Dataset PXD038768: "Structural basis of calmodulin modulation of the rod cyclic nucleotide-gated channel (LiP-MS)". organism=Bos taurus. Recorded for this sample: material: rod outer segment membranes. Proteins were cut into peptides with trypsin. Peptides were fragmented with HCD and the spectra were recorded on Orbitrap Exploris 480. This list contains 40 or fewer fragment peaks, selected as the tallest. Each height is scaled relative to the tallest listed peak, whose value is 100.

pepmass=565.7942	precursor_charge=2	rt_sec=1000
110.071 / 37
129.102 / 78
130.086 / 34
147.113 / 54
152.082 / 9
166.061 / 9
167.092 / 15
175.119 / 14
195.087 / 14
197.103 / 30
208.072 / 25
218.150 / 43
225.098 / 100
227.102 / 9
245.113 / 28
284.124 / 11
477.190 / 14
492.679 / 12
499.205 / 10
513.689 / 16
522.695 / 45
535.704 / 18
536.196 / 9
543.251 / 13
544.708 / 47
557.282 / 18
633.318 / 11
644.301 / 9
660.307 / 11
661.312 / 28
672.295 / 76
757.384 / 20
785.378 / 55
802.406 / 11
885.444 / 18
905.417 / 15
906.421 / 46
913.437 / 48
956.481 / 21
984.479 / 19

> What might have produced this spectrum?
{"RQEEELQAK": "almost certain, 99%"}

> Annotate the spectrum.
[(129.102, "y1-H2O"), (130.086, "y1-NH3"), (147.113, "y1"), (218.150, "y2"), (543.251, "b4"), (557.282, "p-NH3++"), (644.301, "a5"), (672.295, "b5"), (757.384, "a6"), (785.378, "b6"), (885.444, "a7"), (913.437, "b7"), (956.481, "a8"), (984.479, "b8")]

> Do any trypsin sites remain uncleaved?
Cleavage was missed after R1, for a total of 1.

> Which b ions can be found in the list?
b4, b5, b6, b7 and b8.

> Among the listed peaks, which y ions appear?
y1 and y2.